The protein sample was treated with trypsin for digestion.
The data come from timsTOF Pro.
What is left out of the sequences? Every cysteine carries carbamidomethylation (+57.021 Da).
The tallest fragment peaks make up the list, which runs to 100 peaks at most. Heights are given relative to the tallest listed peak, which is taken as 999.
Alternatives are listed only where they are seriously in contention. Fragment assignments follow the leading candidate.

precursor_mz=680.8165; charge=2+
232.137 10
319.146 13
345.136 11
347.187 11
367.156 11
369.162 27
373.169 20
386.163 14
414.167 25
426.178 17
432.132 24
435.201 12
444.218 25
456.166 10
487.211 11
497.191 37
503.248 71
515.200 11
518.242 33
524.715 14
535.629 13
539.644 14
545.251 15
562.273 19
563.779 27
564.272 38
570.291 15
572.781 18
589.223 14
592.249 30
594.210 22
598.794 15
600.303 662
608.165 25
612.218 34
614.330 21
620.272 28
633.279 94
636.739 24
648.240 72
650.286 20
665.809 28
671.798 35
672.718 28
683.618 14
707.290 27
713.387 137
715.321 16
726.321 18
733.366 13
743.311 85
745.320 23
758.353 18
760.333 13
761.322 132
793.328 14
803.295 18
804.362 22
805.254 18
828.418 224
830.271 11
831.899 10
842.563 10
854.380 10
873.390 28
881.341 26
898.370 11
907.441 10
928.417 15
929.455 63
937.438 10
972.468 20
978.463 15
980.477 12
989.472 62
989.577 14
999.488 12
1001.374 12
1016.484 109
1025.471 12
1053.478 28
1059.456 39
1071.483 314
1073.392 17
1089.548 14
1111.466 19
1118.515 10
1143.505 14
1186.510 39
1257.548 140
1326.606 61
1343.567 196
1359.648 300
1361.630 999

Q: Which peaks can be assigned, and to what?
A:
ion	m/z
y2	232.137
y5	503.248
y6	600.303
y7	713.387
y8	828.418
y9	929.455
y10	1016.484
y11^2	572.781
b3	345.136
b6	648.240
b7	761.322
b12	1186.510
y11-H2O^2	563.779
y11-NH3^2	564.272
b5-H2O	515.200
b7-H2O	743.311
b11-H2O	1111.466
prec-H2O^2	671.798

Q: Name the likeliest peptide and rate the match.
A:
1. ESQSTDLPPSSGR (prob. 0.99)

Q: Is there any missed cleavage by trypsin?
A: Missed cleavages: none.

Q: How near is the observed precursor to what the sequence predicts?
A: -6.0 ppm, based on a calculated m/z of 680.8206.

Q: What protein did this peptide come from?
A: Uncharacterized protein (PDIGIT_LOCUS5187, A0A9W4U9J2), residues 71 to 83.

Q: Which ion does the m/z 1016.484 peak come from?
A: The peak at m/z 1016.484 comes from y10, that is, the last 10 residues (STDLPPSSGR), charge 1+.